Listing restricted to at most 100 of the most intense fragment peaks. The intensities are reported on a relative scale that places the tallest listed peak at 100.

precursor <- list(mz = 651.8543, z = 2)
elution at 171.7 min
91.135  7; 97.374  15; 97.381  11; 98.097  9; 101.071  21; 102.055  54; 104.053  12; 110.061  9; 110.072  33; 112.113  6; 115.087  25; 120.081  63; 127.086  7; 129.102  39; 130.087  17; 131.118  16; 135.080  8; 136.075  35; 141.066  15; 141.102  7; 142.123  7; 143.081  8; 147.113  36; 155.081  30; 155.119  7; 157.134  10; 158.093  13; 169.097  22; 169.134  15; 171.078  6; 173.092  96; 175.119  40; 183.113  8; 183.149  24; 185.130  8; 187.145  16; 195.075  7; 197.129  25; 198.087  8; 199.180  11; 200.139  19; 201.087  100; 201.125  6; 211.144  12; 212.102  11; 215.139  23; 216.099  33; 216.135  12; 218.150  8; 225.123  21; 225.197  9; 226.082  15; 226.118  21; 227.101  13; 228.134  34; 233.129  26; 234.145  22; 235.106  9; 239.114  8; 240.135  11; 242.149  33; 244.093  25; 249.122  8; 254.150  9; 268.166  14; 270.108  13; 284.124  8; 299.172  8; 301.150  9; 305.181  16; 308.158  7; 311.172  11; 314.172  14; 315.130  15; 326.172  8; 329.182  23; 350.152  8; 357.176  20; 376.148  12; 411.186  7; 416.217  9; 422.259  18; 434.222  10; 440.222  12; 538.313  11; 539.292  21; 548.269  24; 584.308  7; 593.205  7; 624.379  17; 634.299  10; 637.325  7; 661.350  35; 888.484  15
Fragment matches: 147.113: y1 +K, 234.145: y2 +S, 305.181: y3 +A, 434.222: y4 +E, 548.269: y5 +N, 661.350: y6 +I, 888.484: y8 +NI, 201.087: b2 +AE, 314.172: b3 +L, 129.102: y1-18, 130.087: y1-17, 216.135: y2-18, 416.217: y4-18, 173.092: a2, 311.172: LTN-18 internal, 315.130: NEA internal, 329.182: LTN internal, 357.176: INE internal, 102.055: imm E
Rank 1: AELTNIINEASK
Confidence: 0.99
Molecular formula: C55H95N15O21
Theoretical neutral mass: 1301.6827 Da
Explained intensity: 34%
Cleavages seen: 9 of 11
Precursor neutral mass: 1301.694 Da
Order not fixed by the main ion series: A1-E2, N5-I6

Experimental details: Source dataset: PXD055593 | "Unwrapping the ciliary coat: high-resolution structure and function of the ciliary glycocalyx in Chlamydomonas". The sample was prepared from Chlamydomonas reinhardtii. The digestion used trypsin. Instrument: Q Exactive HF, HCD.